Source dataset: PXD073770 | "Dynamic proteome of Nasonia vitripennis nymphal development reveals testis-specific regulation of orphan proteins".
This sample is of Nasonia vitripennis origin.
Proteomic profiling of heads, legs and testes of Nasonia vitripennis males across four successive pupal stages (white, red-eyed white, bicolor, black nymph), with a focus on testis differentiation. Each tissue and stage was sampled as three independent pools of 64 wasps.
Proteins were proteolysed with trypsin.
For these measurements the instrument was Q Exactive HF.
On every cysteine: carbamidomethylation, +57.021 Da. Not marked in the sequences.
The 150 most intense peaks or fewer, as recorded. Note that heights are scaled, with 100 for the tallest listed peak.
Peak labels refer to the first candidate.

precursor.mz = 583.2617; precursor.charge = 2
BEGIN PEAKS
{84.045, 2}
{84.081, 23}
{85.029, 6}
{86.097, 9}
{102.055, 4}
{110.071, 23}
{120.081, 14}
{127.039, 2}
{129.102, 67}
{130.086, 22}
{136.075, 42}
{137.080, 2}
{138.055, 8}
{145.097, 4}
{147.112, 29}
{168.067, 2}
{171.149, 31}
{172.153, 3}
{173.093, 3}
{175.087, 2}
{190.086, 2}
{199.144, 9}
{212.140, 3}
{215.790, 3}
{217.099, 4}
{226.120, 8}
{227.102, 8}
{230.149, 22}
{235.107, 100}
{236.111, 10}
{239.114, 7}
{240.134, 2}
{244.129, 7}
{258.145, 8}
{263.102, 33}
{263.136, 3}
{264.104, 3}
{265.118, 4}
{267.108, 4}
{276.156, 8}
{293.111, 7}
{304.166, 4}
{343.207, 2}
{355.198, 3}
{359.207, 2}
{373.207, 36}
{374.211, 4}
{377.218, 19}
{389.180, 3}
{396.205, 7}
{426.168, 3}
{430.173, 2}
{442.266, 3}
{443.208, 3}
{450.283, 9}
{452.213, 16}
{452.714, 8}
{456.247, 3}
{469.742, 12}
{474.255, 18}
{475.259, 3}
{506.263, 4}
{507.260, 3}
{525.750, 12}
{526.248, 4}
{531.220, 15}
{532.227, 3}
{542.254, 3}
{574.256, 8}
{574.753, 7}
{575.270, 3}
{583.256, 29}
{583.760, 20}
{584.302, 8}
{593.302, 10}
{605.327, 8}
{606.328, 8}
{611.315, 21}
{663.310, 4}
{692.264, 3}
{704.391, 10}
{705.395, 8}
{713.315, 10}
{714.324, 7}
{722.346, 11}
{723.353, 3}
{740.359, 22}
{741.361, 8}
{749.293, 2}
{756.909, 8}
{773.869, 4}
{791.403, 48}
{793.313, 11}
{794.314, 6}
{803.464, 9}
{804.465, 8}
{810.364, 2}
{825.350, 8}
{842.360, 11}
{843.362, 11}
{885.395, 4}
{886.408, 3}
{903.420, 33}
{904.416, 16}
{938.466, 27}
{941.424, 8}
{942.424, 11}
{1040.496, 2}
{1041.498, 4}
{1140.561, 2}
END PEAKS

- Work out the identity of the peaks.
  a2: 235.107
y1-18: 129.102
Imm-Y: 136.075
y3: 373.207
y7: 903.420
b2: 263.102
y1: 147.112
Imm-H: 110.071
Imm-K-17: 84.081
y1-17: 130.086
y6: 740.359
y5: 611.315
y4: 474.255
y7^2: 452.213
y7 isotope: 904.416
YEHT internal: 531.220
Imm-F: 120.081
y8^2: 525.750
b6: 793.313
y6-18: 722.346
a2 isotope: 236.111
y5-18: 593.302
prec-18^2: 574.256
y2-18: 258.145
y6 isotope: 741.361
y2: 276.156
y7^2 isotope: 452.714
PE internal: 227.102
prec-18^2 isotope: 574.753
HT internal: 239.114
YE internal: 293.111
b6 isotope: 794.314
Imm-E: 102.055
EH internal: 267.108
y3 isotope: 374.211
y8^2 isotope: 526.248
YE-28 internal: 265.118
y4 isotope: 475.259
y3-18: 355.198
b5: 692.264
b2 isotope: 264.104
y7-18^2: 443.208
y6-18 isotope: 723.353
YEHT internal isotope: 532.227
b3: 426.168
y4-18: 456.247
YEH internal: 430.173
Imm-E-18: 84.045
Imm-Y isotope: 137.080

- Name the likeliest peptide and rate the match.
  - DFYEHTPEK (confidence 99%)